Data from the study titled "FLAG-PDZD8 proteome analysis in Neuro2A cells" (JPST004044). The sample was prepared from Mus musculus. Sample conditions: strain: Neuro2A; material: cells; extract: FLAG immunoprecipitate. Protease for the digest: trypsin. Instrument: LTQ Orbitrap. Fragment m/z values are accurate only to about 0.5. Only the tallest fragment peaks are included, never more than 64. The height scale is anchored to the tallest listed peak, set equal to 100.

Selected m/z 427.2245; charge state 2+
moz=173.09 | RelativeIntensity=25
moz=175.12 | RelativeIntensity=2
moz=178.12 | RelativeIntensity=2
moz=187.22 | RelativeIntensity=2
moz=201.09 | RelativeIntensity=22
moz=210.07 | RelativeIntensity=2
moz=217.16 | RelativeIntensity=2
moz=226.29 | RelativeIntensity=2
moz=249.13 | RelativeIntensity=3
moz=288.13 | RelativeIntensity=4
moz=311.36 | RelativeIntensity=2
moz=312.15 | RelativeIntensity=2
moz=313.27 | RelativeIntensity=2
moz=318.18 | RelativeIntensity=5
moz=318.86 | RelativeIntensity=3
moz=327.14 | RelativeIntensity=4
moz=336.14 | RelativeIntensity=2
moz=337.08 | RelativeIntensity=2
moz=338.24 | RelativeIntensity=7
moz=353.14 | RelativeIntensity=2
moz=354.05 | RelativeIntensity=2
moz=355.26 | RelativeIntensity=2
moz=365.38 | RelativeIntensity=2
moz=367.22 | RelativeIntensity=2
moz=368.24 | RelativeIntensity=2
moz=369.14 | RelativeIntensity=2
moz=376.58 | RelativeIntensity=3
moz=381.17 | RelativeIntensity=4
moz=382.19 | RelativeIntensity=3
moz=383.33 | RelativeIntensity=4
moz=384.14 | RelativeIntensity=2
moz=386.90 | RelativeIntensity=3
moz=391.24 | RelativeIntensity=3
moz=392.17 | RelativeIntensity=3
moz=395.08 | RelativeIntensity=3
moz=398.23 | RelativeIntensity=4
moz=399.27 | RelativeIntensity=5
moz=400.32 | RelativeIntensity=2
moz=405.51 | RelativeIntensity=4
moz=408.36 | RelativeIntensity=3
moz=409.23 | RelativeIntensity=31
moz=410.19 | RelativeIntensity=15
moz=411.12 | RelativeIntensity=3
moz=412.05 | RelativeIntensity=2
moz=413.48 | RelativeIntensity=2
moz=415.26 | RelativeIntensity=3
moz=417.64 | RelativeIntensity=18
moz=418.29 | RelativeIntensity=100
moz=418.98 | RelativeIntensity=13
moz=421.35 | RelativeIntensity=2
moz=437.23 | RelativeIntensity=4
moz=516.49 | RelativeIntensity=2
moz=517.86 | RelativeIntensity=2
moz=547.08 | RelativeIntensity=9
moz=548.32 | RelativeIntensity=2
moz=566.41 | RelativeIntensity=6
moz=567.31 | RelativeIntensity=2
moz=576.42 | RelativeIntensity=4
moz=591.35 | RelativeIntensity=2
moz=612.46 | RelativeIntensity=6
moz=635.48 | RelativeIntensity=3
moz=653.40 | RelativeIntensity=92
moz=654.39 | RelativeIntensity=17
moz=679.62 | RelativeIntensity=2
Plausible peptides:
#1 SLSEVYR (prob. 99%)
Modified residues: none
Calculated monoisotopic mass: 852.4341 Da
Matched intensity: 59%
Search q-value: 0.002
Measured neutral mass: 852.434 Da
Ion assignments:
- a2, 173.09
- y1, 175.12
- b2, 201.09
- b3, 288.13
- y2, 338.24
- b4-H2O, 399.27
- b4-H2O M+1, 400.32
- parent-H2O(2+), 418.29
- y3, 437.23
- b5, 516.49
- y4, 566.41
- y4 M+1, 567.31
- y5, 653.40
- y5 M+1, 654.39